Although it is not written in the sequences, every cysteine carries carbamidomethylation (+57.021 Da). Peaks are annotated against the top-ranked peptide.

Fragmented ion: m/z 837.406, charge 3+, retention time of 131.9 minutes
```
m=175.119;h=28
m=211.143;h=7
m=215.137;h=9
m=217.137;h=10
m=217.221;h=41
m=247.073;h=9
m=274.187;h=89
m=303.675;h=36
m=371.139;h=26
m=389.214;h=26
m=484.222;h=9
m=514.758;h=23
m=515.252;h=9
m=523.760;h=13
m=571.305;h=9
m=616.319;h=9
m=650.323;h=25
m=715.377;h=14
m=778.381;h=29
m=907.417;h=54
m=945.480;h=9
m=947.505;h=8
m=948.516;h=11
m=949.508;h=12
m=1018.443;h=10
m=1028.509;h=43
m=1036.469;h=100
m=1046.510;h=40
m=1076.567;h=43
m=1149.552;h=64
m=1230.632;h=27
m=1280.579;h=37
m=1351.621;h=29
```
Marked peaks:
* 175.119 = y1 +R
* 274.187 = y2 +V
* 389.214 = y3 +D
* 650.323 = y5 +NF
* 778.381 = y6 +Q
* 907.417 = y7 +E
* 1036.469 = y8 +E
* 1149.552 = y9 +I
* 1280.579 = y10 +M
* 1351.621 = y11 +A
* 247.073 = b2 +MD
* 616.319 = b5 +IKQ
* 715.377 = b6 +V
* 945.480 = b8 +TE
* 1046.510 = b9 +T
* 523.760 = b9++
* 1230.632 = b11 +IA
* 1018.443 = y8-H2O
* 1028.509 = b9-H2O
* 514.758 = b9-H2O++
* 515.252 = b9-NH3++
* 571.305 = b10-H2O++
* 215.137 = internal TI
Rank 1: MDIKQVTETIAMIEEQNFDVR (90%)
PTMs: none | Monoisotopic mass: 2509.2193 Da | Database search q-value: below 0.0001 | Source protein: UPF0210 protein SMU_73 (SMU_73, Q8DWH7) | Residues: 1-21

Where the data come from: This sample is of Streptococcus mutans serotype C origin. The sample: material: cytoplasmic membrane; medium: Terleckyj defined medium; genotype: wild type. The proteins were cleaved with trypsin. The experiment used Q Exactive HF as its mass spectrometer.